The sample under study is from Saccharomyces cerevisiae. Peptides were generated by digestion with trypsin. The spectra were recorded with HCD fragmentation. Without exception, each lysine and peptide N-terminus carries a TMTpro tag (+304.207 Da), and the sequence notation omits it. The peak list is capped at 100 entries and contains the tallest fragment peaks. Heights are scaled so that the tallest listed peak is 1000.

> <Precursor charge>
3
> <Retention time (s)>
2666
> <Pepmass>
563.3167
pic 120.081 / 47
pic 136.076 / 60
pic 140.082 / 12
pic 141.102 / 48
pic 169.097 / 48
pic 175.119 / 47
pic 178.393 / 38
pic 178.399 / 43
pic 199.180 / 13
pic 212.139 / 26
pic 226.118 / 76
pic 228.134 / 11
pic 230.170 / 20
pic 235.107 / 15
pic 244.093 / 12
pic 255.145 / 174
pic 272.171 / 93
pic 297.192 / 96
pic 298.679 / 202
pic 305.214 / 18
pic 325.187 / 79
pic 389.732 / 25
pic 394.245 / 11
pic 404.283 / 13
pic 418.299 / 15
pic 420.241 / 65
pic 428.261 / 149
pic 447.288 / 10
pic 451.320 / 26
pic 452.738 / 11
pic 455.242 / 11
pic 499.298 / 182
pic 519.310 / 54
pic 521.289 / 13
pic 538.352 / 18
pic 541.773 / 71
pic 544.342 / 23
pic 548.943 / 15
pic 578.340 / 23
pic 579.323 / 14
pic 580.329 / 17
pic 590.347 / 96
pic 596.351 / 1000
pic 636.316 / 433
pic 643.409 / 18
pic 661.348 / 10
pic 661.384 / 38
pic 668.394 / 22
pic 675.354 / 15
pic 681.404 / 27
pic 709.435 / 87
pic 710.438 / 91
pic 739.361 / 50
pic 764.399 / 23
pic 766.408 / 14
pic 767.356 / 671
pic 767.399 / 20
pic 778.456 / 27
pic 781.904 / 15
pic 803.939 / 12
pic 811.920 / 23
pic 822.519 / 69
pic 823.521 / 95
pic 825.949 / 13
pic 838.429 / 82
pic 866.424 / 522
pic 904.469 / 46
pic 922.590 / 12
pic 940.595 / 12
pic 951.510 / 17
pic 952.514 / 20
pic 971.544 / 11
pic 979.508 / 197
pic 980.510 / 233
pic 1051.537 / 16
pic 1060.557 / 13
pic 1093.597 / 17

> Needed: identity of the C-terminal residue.
R, arginine.

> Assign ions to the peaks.
y1: 175.119
y2: 272.171
y4: 428.261
y5: 499.298
y6: 596.351
y6^2+: 298.679
y7: 709.435
y8: 822.519
b1: 420.241
b2: 521.289
b3: 636.316
b4: 767.356
b5: 866.424
b6: 979.508
y2-NH3: 255.145
y6-NH3: 579.323
a4: 739.361
a5: 838.429
a6: 951.510
int. PA-CO: 141.102
int. PA: 169.097
int. PAG: 226.118
int. AGV: 228.134
int. PAGV: 325.187
whole tag: 305.214
a6 13C: 952.514
b6 13C: 980.510

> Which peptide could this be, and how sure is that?
DTDMVLIPAGVPR
ID confidence: 0.99

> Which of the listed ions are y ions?
y1, y2, y4, y5, y6, y7 and y8.

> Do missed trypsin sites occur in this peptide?
None were missed.

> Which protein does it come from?
Malate dehydrogenase, mitochondrial (MDH1, P17505), residues 87 to 99.